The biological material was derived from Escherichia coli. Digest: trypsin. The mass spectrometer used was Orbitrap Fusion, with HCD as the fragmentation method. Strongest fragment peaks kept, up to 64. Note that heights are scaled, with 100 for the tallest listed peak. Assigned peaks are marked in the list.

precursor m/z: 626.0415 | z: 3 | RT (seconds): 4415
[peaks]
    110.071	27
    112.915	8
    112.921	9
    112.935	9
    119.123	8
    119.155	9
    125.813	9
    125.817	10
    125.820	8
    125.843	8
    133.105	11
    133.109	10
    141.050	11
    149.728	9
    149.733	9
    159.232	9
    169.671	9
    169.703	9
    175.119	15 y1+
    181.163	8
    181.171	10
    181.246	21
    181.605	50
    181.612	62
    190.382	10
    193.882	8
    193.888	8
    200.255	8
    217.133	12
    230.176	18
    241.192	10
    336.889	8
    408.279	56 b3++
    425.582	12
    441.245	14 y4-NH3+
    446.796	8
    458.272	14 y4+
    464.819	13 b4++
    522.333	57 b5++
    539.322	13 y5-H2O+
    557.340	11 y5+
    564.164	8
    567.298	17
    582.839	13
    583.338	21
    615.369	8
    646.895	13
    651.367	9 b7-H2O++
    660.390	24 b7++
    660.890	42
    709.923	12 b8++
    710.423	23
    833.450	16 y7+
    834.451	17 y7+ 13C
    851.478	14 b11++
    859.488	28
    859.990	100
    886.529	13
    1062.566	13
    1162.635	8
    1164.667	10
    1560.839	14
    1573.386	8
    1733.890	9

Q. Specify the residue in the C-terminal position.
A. The residue is arginine (R).

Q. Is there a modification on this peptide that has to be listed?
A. Modified: yes (a TMT 6/10/11-plex tag on the N-terminus and a TMT 6/10/11-plex tag on K2).

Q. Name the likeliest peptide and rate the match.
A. {"[+229.1629]-LK[+229.1629]DLDFEVPVSR": "99%"}